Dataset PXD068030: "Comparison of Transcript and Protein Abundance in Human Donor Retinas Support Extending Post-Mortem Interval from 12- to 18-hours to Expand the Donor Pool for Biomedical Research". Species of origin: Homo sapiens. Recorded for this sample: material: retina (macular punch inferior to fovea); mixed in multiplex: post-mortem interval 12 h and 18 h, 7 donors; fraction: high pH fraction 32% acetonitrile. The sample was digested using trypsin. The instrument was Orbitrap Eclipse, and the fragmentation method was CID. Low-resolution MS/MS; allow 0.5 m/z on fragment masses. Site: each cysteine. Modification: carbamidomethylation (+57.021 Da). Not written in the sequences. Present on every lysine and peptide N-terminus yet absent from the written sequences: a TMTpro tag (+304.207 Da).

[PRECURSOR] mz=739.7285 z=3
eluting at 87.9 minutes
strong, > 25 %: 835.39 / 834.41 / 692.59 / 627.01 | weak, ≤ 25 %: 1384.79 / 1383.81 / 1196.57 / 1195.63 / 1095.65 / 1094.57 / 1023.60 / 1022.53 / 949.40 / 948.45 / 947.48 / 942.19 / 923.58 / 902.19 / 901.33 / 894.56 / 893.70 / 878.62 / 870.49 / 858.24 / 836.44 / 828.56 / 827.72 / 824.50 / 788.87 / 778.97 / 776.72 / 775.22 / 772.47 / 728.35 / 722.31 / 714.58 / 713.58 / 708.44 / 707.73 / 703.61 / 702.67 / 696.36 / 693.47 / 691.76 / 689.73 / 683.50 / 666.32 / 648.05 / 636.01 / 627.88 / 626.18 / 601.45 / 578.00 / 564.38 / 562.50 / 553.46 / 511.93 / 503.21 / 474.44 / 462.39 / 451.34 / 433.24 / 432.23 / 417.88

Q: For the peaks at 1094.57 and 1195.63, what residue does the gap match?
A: gap=101.06; residue=threonine (T); residue mass=101.05

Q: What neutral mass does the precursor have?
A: Applying (m/z − 1.00728) × 3 yields 2216.164 Da.

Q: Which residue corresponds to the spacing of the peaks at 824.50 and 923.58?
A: That is a gap of 99.08, so it matches valine (V) (residue mass 99.07).

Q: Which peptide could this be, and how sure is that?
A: VYEQVVTFLPAYACPR [0.99]

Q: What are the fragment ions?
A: y7^2 417.88 | y3 432.23 | y3 M+1 433.24 | y8^2 474.44 | y4 503.21 | b7^2 562.50 | b8-H2O^2 627.01 | b8^2 636.01 | y11^2 648.05 | y5 666.32 | b9^2 692.59 | b3 696.36 | b4 824.50 | y7 834.41 | y7 M+1 835.39 | b13^2 893.70 | b5 923.58 | y8 947.48 | y8 M+1 948.45 | y9 1094.57 | y10 1195.63 | y10 M+1 1196.57 | b9 1383.81 | b9 M+1 1384.79

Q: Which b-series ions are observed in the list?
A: b3, b4, b5, b7, b8, b9 and b13.

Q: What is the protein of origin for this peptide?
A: Long-chain fatty acid transport protein 6 (SLC27A6, Q9Y2P4), residues 541 to 556.

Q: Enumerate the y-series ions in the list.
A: y3, y4, y5, y7, y8, y9, y10 and y11.